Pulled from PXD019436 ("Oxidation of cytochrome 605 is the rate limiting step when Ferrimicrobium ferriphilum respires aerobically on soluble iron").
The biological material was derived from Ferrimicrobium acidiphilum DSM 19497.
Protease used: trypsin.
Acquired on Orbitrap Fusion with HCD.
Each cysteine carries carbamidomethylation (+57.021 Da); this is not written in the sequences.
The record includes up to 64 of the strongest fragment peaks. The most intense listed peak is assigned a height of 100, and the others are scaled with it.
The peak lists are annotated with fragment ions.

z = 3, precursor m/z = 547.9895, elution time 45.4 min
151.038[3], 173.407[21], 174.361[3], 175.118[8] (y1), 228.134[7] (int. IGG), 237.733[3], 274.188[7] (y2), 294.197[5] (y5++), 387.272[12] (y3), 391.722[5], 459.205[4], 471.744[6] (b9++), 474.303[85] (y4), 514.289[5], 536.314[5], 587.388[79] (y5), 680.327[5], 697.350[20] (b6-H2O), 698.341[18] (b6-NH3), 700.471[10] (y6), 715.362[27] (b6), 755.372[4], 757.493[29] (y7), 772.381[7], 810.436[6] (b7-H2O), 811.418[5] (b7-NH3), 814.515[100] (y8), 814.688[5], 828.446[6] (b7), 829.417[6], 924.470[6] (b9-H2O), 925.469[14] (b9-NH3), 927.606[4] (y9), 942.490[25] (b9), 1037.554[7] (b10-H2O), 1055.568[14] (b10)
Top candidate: QKITDEIGGLLSLVR
Assignment confidence: secure, 99%
Precursor error: +0.3 ppm
Backbone bonds with an ion: 9 of 14
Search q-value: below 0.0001
Protein: Cell wall synthesis protein Wag31 (divIVA, A0A0D8FTM7)
Position in protein: 161-175
Protein's organism: Ferrimicrobium acidiphilum
Precursor neutral mass: 1640.947 Da